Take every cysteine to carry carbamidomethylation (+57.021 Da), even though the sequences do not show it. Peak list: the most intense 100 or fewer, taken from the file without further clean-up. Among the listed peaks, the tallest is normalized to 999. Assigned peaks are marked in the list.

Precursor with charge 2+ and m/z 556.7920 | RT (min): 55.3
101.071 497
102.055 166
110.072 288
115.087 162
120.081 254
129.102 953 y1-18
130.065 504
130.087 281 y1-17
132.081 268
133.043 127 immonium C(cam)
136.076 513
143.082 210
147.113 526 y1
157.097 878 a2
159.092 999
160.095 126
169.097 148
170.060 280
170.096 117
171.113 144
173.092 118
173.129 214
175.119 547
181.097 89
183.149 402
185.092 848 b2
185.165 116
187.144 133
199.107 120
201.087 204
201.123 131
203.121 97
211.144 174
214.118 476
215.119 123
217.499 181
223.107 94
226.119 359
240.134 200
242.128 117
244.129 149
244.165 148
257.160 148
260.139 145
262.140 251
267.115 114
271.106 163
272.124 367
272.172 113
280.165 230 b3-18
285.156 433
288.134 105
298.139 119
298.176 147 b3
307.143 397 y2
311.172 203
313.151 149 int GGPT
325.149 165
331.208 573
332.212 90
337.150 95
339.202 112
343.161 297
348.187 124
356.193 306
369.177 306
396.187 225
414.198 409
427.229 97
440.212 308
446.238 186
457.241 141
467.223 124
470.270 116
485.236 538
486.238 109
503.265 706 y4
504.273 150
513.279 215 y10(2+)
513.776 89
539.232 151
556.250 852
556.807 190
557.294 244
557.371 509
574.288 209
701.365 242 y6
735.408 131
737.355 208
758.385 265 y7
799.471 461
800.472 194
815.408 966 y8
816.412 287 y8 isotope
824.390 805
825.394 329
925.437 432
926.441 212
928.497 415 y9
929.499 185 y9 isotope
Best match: SPLGGPTPVCK
Confidence: very high, 99%
Other possibilities: none
Mods: only the fixed ones
Formula: C48H81N13O15S
Theoretical neutral mass: 1111.5696 Da
Error: -0.1 ppm
Bond coverage: 8 of 10
Organism: Homo sapiens
Measured neutral mass: 1111.569 Da
Order not shown by the fragments: P6-T7, P8-V9

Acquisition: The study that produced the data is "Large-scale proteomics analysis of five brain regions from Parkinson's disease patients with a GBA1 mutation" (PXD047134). The sample was taken from Homo sapiens. Experimental condition: material: brain tissue; clinical group: idiopathic Parkinson's disease. The digest was prepared with trypsin. The peptide ions were fragmented by HCD; the mass spectrometer was Q Exactive HF.